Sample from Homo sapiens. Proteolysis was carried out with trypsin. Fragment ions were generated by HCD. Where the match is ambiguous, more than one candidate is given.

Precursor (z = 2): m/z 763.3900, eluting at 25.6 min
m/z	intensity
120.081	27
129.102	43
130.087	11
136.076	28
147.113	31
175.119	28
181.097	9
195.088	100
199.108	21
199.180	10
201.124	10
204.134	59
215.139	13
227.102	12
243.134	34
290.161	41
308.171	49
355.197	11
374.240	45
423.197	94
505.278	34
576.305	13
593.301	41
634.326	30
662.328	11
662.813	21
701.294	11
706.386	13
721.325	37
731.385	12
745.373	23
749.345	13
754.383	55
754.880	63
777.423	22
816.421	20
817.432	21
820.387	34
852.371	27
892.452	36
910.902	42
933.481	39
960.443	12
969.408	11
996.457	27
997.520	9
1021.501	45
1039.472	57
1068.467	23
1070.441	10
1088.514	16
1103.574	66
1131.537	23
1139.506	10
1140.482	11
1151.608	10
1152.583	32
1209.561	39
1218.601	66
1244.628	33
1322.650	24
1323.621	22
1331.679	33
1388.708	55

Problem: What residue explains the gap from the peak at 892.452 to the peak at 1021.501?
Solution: The step is 129.049; glutamate (E) has residue mass 129.043 and matches it.

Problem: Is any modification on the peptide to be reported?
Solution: Yes (deamidation on N4).

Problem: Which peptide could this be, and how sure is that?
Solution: HGLN[+0.9840]GILADEMGLGK 99%

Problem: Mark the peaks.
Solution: {"129.102": "y1-H2O", "130.087": "y1-NH3", "147.113": "y1", "195.088": "b2", "204.134": "y2", "290.161": "b3-H2O", "308.171": "b3", "374.240": "y4", "423.197": "b4", "505.278": "y5", "593.301": "b6", "634.326": "y6", "706.386": "b7", "749.345": "y7", "754.383": "precursor-H2O^2+", "754.880": "precursor-NH3^2+", "777.423": "b8", "820.387": "y8", "892.452": "b9", "933.481": "y9", "1021.501": "b10", "1103.574": "y11", "1209.561": "b12", "1218.601": "y12", "1322.650": "b13", "1331.679": "y13", "1388.708": "y14"}

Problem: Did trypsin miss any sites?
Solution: No site was missed.

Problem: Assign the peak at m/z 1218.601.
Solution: The peak at m/z 1218.601 is assigned to y12, which represents the last 12 residues (NGILADEMGLGK), charge 1+.

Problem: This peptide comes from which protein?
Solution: SWI/SNF-related matrix-associated actin-dependent regulator of chromatin subfamily A containing DEAD/H box 1 (SMARCAD1, Q9H4L7), residues 514 to 528.